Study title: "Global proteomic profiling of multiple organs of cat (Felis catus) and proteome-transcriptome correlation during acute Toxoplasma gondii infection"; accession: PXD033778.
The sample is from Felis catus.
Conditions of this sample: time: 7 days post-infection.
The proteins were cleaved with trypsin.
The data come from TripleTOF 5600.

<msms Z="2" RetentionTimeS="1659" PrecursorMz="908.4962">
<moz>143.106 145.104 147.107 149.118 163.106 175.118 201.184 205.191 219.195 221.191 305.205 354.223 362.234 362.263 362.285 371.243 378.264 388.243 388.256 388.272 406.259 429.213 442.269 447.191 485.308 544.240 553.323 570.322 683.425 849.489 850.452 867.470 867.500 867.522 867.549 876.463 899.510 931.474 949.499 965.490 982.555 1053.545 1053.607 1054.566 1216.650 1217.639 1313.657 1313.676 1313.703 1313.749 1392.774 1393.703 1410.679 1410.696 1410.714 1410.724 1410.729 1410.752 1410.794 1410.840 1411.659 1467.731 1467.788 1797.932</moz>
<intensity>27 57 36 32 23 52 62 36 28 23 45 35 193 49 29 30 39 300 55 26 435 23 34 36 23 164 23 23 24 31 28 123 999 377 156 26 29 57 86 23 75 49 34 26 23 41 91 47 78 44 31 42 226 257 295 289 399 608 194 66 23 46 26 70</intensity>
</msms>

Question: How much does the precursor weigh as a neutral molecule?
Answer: It is 1814.978 Da, since (m/z − 1.00728) × 2 gives that value.

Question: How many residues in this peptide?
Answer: Residue count: 14.

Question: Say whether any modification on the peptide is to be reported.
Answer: Yes: an iTRAQ 8-plex tag on the N-terminus.

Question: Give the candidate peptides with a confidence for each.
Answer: (itraq8)-TPPYADPSLQAPVR 0.99

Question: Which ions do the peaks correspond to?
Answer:
| m/z | ion |
|---|---|
| 175.118 | y1 |
| 371.243 | y3 |
| 442.269 | y4 |
| 683.425 | y6 |
| 867.500 | y8 |
| 1216.650 | y11 |
| 1313.676 | y12 |
| 1410.729 | y13 |
| 406.259 | b1 |
| 949.499 | b6 |
| 849.489 | y8-18 |
| 965.490 | y9-17 |
| 1393.703 | y13-17 |
| 485.308 | b2-18 |
| 931.474 | b6-18 |
| 378.264 | a1 |
| 899.510 | p-18^2 |
| 429.213 | internal PPYA |
| 544.240 | internal PPYAD |

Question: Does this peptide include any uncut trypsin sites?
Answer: No site was missed.